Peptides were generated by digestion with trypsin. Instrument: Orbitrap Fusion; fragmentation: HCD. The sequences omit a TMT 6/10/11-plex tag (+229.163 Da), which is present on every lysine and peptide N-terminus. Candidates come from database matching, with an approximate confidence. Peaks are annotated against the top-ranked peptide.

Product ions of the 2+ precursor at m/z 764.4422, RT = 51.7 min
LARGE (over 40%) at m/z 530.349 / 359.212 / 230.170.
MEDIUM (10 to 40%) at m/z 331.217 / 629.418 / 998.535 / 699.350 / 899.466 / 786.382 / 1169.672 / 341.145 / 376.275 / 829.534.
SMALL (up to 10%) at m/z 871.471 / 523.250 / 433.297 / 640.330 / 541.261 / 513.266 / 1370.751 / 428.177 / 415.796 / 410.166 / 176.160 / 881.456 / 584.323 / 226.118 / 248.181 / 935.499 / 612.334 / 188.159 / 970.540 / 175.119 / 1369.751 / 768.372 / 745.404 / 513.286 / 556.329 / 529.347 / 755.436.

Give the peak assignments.
mz,ion
226.118,int PGA
230.170,tag ion
331.217,a1
341.145,int PGAD
359.212,b1
376.275,y1
428.177,int PGADS
433.297,y2
513.286,b3
530.349,y3
541.261,int PGADSI
556.329,a4
584.323,b4
629.418,y4
699.350,b5
755.436,prec-H2O^2
768.372,b6-H2O
786.382,b6
829.534,y6
871.471,a7
881.456,b7-H2O
899.466,b7
970.540,a8
998.535,b8
1169.672,y10

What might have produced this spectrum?
EPGADSIVPGK [0.99]